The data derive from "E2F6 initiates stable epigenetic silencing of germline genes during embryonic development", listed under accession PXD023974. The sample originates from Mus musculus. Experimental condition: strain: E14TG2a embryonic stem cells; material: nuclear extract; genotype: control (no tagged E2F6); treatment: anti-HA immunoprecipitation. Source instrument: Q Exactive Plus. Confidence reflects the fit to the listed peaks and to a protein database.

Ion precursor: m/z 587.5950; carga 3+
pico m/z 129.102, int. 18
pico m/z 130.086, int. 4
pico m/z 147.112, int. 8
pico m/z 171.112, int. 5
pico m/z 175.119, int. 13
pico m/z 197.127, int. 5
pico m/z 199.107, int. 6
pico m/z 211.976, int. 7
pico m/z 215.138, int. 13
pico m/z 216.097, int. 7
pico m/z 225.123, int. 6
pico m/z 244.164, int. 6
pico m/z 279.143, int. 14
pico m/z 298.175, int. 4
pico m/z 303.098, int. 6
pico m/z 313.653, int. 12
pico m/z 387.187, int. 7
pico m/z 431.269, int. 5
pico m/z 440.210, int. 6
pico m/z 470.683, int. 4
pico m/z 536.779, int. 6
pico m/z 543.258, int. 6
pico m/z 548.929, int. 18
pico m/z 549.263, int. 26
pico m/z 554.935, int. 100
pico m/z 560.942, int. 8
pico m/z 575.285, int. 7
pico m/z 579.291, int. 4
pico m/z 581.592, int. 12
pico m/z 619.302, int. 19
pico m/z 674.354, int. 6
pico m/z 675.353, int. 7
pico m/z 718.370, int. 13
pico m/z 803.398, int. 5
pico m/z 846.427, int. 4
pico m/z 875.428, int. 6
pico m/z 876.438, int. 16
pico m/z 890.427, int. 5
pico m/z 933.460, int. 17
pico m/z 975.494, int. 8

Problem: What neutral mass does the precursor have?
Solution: Taking the proton mass 1.00728 off the m/z and then multiplying by 3 gives 1759.763 Da.

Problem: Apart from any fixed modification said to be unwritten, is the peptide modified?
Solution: Yes. Modification(s): phosphorylation on S5.

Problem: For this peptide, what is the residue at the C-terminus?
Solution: Residue: arginine (R).

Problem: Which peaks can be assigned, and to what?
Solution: 175.12 -> y1, 279.14 -> b4^2, 313.65 -> b5-H3PO4^2, 387.19 -> b6-H3PO4^2, 431.27 -> y3, 470.68 -> b7-H2O^2, 554.94 -> prec-H3PO4^3, 581.59 -> prec-H2O^3, 674.35 -> y5, 803.40 -> y6, 890.43 -> y7

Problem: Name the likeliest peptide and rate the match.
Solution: ERRDS[Phospho]FSENEKQR
ID confidence: 0.98

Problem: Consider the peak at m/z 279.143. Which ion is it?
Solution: The peak at m/z 279.143 comes from b4^2, that is, the first 4 residues (ERRD), charge 2+.